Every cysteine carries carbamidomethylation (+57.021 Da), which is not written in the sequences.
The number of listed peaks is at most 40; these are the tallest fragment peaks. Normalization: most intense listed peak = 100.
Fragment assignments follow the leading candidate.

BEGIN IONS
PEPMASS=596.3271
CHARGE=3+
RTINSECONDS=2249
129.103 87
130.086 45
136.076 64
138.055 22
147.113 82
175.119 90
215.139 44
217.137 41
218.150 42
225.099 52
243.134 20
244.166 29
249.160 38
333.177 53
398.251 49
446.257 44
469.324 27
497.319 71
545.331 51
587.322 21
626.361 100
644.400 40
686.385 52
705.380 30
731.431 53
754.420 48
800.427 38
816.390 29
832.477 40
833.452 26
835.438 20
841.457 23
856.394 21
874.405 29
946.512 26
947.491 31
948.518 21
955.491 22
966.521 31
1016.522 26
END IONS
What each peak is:
y1	147.11
y3	333.18
y4	446.26
y5	545.33
y6	644.40
y7	731.43
y8	832.48
y9	946.51
b3	398.25
b4	497.32
b4++	249.16
b5	626.36
b6	754.42
b7	841.46
b8	955.49
y1-H2O	129.10
y1-NH3	130.09
y10-NH3	1016.52
a4	469.32
Assignment: RLQVEQSNTSVVLGEK
P(correct): 0.99
PTMs: none
Formula: C75H131N23O27
Monoisotopic mass: 1785.9585 Da
Error: +0.6 ppm
Share of listed intensity explained: 55%
Precursor neutral mass: 1785.959 Da
Order taken from the database: R1-Q3, G14-E15

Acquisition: The sample material stems from Myxococcus xanthus DK 1622. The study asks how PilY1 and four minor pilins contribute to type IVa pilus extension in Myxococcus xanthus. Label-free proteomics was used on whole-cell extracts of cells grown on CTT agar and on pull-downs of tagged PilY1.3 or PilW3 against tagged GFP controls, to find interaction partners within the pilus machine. Experimental condition: strain: DK1622 derivative. Digested with trypsin. Note that the instrument was Q Exactive.